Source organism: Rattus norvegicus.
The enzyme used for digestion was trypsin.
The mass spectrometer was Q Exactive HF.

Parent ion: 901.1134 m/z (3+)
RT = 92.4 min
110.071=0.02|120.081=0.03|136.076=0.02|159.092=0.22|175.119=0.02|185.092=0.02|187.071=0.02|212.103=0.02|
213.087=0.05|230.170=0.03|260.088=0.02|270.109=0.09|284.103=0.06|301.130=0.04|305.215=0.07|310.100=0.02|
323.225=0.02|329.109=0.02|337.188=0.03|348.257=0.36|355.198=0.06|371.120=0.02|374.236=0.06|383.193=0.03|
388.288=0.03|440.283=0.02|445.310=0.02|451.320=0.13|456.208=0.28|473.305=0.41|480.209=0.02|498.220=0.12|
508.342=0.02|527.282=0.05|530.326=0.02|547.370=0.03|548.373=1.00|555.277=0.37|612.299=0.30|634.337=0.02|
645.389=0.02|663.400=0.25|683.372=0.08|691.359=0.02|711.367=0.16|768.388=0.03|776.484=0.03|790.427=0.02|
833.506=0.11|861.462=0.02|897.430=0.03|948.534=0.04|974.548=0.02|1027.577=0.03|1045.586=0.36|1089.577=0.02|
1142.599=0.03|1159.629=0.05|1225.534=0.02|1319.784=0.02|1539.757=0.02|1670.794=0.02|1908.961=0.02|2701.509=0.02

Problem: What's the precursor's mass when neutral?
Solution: 2700.318 Da [(m/z − 1.00728) × 3].

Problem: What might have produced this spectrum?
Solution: [TMTpro]-C[Trioxidation]VGVGESDGSIWNPDGIDPK[TMTpro] (90%)

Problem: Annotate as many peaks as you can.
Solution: y2 at 548.373 | b2 at 555.277 | y7 at 1045.586 | b3 at 612.299 | b1 at 456.208 | y3 at 663.400 | immonium W at 159.092 | b4 at 711.367 | y1 at 451.320 | internal PDGID at 498.220 | y5 at 833.506 | internal PDG at 270.109 | a4 at 683.372 | whole tag at 305.215 | a2 at 527.282 | y8 at 1159.629 | internal PD at 213.087 | y6 at 948.534 | internal WN at 301.130 | y8-17 at 1142.599 | y7-18 at 1027.577 | b6 at 897.430 | b5 at 768.388 | y4 at 776.484 | internal PDGI at 383.193 | internal GE at 187.071 | y3-18 at 645.389 | internal SDG at 260.088 | internal PD-28 at 185.092 | b10-18 at 1225.534 | internal NP at 212.103